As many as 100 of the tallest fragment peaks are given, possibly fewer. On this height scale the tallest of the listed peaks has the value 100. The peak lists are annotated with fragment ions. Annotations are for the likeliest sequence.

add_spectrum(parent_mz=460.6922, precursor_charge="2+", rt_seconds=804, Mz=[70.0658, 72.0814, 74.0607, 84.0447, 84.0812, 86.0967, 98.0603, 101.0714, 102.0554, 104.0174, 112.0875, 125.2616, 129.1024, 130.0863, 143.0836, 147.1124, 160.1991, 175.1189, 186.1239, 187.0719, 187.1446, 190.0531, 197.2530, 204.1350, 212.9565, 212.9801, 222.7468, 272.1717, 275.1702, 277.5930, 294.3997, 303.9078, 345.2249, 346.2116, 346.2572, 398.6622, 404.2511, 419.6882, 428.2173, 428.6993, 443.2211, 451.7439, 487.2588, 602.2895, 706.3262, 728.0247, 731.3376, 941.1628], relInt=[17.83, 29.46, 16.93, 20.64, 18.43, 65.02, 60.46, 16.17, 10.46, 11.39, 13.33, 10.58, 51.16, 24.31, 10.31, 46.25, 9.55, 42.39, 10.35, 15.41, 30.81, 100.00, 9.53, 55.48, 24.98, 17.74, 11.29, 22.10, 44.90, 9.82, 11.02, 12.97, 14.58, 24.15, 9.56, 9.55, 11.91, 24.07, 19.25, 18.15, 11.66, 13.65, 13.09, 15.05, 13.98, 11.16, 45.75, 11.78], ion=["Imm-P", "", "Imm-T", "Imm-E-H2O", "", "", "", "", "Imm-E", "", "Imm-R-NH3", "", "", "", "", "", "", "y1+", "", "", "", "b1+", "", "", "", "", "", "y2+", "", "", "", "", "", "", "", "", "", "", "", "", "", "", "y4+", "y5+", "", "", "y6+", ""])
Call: (+42.01)-M(+15.99)EDNTPR
Match probability: 0.99
PTMs: acetylation on the N-terminus and oxidation on M1; Precursor error: -0.8 ppm; Matched intensity: 28%; Bonds covered: 5 of 6; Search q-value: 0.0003; Source protein: Sodium/nucleoside cotransporter (SLC28A1, A0A3Q1LFZ9); Position in protein: 1-7; Protein's organism: Bos taurus; Measured neutral mass: 919.370 Da

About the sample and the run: Sample source (organism): Bos taurus. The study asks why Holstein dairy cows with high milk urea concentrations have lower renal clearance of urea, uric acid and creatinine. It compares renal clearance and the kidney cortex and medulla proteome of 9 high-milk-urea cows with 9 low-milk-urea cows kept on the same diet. Sample details: strain: German Holstein; material: kidney cortex and medulla; medium: total mixed ration, 15% crude protein. The protease here was trypsin. The data come from Q Exactive HF.